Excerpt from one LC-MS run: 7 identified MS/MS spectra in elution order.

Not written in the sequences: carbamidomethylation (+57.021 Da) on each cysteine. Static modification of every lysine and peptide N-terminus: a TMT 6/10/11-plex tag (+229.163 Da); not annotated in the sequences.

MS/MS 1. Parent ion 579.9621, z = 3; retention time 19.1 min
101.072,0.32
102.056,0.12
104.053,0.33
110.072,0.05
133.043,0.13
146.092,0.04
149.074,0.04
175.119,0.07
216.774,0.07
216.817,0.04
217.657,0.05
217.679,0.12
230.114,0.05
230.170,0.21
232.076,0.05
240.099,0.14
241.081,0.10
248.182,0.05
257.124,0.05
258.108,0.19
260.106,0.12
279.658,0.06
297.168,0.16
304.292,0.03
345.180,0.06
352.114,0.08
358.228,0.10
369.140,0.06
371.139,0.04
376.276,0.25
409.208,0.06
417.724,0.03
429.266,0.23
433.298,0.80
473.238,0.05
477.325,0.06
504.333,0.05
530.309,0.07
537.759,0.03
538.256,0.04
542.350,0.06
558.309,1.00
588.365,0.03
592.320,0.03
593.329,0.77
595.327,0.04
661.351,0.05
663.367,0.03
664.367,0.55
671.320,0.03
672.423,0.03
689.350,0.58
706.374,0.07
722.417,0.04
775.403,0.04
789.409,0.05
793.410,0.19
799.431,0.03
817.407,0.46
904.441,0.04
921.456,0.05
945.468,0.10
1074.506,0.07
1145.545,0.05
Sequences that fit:
* QAEMQQEACGK (99%)
Explained intensity: 81% | Measured neutral mass: 1736.864 Da | Order not shown by the fragments: none
Peak assignments:
101.072	imm Q
102.056	imm E
104.053	imm M
133.043	imm C(cam)
230.114	int. QE-CO
230.170	tag ion
232.076	int. AC
240.099	int. QE-H2O
257.124	int. QQ
258.108	int. QE
260.106	int. MQ
297.168	y3++
358.228	b1
376.276	y1
429.266	b2
433.298	y2
530.309	a3
558.309	b3
593.329	y3
661.351	a4
664.367	y4
689.350	b4
775.403	y5-H2O
789.409	a5
793.410	y5
817.407	b5
904.441	y6-NH3
945.468	b6
1074.506	b7
1145.545	b8

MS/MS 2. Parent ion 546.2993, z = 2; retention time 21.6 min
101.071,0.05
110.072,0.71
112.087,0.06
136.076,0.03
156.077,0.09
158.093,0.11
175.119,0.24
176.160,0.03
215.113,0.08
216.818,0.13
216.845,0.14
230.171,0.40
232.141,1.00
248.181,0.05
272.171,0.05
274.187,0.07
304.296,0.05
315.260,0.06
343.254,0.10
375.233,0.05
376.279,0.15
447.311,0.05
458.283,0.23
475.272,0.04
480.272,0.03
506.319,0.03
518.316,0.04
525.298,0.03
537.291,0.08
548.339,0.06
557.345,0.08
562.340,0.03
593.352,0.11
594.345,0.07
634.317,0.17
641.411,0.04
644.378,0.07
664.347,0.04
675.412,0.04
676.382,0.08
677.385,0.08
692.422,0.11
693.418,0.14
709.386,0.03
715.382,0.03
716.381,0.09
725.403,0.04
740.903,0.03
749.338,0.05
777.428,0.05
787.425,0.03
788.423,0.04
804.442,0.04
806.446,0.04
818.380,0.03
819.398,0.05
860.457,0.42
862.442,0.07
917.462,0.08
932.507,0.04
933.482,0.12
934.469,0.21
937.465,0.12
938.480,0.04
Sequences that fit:
* IDVSTDGR (98%)
Explained intensity: 45% | Measured neutral mass: 1090.584 Da | Order not shown by the fragments: T5-D6
Peak assignments:
112.087	imm R-NH3
158.093	y1-NH3
175.119	y1
215.113	y2-NH3
230.171	tag ion
232.141	y2
315.260	a1
343.254	b1
458.283	b2
537.291	precursor-H2O++
557.345	b3
634.317	y6
644.378	b4
749.338	y7
860.457	b6
Probably co-isolated: LYSVHQEGNK [z=3] - b2 506.319, b3 593.352, y4 676.382, b4 692.422, y5 804.442

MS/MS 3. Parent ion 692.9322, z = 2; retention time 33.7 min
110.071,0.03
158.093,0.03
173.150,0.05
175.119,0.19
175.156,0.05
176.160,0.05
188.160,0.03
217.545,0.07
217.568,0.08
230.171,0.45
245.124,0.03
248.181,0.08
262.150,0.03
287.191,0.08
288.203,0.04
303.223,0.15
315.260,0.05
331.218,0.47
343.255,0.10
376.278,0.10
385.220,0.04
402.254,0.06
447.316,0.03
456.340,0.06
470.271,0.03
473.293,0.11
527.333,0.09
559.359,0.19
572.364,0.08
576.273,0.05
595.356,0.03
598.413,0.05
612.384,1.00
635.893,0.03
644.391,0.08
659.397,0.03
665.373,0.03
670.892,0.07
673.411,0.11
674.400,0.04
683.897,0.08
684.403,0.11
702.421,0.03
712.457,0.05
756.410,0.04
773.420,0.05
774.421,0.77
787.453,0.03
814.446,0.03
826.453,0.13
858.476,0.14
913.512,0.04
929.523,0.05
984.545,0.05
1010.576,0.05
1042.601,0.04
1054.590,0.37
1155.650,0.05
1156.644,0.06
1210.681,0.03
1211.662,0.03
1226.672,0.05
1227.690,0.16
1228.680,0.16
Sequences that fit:
* ILAANPEAK (90%)
Explained intensity: 17% | Measured neutral mass: 1383.850 Da | Order not shown by the fragments: P6-E7
Peak assignments:
230.171	tag ion
315.260	a1
343.255	b1
376.278	y1
385.220	y5-H2O++
447.316	y2
456.340	b2
598.413	b4
673.411	y4
712.457	b5
787.453	y5
929.523	y7
1042.601	y8

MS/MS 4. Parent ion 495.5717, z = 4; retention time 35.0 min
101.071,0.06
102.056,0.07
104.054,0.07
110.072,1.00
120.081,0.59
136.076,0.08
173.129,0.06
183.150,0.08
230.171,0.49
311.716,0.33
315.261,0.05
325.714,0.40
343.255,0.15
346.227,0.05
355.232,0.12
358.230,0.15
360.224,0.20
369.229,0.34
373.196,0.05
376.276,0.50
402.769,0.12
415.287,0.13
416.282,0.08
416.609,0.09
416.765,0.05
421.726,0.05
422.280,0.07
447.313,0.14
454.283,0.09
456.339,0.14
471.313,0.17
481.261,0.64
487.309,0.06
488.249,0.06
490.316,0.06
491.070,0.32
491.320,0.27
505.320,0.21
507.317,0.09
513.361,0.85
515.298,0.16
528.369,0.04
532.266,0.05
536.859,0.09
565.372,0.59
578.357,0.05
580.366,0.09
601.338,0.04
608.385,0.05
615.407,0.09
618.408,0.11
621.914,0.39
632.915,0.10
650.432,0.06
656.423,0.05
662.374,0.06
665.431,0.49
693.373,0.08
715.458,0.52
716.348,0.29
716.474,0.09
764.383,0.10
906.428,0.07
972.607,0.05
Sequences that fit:
* LIGHSLGKPLEK (99%)
Explained intensity: 65% | Measured neutral mass: 1978.258 Da | Order not shown by the fragments: none
Peak assignments:
102.056	imm E
110.072	imm H
230.171	tag ion
315.261	a1
325.714	b4++
343.255	b1
358.230	y4++
360.224	b5-H2O++
369.229	b5++
376.276	y1
415.287	int. GK
416.765	b6-H2O++
422.280	b8+++
454.283	b7++
456.339	b2
487.309	y2-H2O
491.070	precursor-H2O++++
491.320	precursor-NH3++++
505.320	y2
513.361	b3
528.369	int. LGK
536.859	y5++
565.372	y6++
615.407	int. SLGK
618.408	y3
621.914	y7++
632.915	b8++
656.423	y8-H2O++
665.431	y8++
715.458	y4

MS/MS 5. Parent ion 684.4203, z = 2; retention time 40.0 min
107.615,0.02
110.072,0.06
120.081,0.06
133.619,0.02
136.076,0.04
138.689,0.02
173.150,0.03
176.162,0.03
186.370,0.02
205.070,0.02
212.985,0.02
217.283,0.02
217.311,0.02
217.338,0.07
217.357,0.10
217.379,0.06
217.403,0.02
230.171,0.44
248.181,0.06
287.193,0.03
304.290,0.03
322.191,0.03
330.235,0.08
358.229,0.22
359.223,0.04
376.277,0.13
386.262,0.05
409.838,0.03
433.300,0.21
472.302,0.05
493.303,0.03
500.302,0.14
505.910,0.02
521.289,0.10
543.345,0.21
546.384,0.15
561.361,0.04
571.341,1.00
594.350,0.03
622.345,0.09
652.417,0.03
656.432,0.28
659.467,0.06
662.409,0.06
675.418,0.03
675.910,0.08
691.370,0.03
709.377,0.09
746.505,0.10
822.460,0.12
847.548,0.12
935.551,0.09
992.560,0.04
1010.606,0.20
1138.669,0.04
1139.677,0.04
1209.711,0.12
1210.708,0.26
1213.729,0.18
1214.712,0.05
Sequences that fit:
* QYTSLLGK (99%)
Explained intensity: 42% | Measured neutral mass: 1366.826 Da | Order not shown by the fragments: none
Peak assignments:
136.076	imm Y
230.171	tag ion
330.235	y4++
358.229	b1
376.277	y1
433.300	y2
493.303	a2
521.289	b2
546.384	y3
594.350	a3
622.345	b3
659.467	y4
675.418	precursor-H2O++
675.910	precursor-NH3++
691.370	b4-H2O
709.377	b4
746.505	y5
822.460	b5
847.548	y6
935.551	b6
992.560	b7
1010.606	y7

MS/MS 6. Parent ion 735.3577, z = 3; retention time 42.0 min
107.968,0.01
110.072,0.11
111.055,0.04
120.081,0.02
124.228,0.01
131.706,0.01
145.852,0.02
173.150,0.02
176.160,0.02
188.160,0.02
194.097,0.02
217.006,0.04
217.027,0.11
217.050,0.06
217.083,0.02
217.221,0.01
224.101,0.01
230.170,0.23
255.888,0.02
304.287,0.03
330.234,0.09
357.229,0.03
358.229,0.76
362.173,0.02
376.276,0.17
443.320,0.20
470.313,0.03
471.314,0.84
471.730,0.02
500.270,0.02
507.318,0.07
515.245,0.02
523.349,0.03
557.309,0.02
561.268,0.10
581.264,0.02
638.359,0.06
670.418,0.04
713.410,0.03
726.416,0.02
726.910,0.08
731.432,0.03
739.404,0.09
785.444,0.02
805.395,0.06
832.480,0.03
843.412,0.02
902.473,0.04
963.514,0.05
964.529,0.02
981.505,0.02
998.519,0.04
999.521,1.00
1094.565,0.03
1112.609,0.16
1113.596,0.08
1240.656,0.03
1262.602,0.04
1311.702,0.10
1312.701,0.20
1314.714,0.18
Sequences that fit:
* ESDPFHSSTSDDFFK (90%)
Explained intensity: 15% | Measured neutral mass: 2203.051 Da | Order not shown by the fragments: E1-D3, P4-F5, S8-D11
Peak assignments:
110.072	imm H
120.081	imm F
230.170	tag ion
376.276	y1
471.730	b6++
515.245	b7++
523.349	y2
561.268	b3
670.418	y3
785.444	y4
805.395	b5
1262.602	y9
Probably co-isolated: QIPYTMMK [z=2] - b2 471.314, y2 507.318, y3 638.359, b4 731.432, y4 739.404, b5 832.480, y5 902.473, b6 963.514, y6 999.521, b7 1094.565, y7 1112.609

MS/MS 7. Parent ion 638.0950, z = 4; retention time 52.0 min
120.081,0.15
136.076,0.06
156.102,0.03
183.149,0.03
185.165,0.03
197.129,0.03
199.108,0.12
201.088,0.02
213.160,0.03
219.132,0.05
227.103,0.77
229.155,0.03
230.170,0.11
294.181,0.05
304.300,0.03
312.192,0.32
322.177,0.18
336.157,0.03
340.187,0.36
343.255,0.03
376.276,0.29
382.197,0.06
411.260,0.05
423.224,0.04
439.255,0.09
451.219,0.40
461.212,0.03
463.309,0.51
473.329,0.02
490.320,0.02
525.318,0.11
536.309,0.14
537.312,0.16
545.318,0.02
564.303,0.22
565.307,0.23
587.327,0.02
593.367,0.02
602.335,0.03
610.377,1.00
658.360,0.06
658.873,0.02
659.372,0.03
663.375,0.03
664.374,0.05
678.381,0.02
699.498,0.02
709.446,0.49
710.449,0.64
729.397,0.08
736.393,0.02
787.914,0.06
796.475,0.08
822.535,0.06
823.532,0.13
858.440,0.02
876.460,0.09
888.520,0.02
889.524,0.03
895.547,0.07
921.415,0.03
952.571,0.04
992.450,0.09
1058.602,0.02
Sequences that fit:
* EDLAAFVEELDKVEAQER (90%)
Explained intensity: 10% | Measured neutral mass: 2548.351 Da | Order not shown by the fragments: E1-L3, D11-R18
Peak assignments:
120.081	imm F
230.170	tag ion
536.309	y7-NH3++
587.327	b3
602.335	y8++
658.360	b4
658.873	y9++
659.372	y9++ isotope
729.397	b5
787.914	y11++
876.460	b6

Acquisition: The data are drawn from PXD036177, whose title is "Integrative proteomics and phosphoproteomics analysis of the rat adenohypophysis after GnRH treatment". The sample was obtained from Rattus norvegicus. The study asks how gonadotropin-releasing hormone (GnRH) stimulation changes protein abundance and protein phosphorylation in the rat adenohypophysis, in relation to FSH synthesis and secretion. Male rats received a GnRH analog (gonadorelin) or served as negative controls, three pooled replicates per group. Samples were TMT-labelled, combined, fractionated by high-pH HPLC and analysed for the proteome and an IMAC-enriched phosphoproteome. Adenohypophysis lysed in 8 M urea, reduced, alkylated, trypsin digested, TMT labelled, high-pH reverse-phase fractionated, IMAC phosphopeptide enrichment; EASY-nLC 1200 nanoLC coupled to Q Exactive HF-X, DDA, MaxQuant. Proteolytic enzyme: trypsin. Note that fragmentation was by HCD.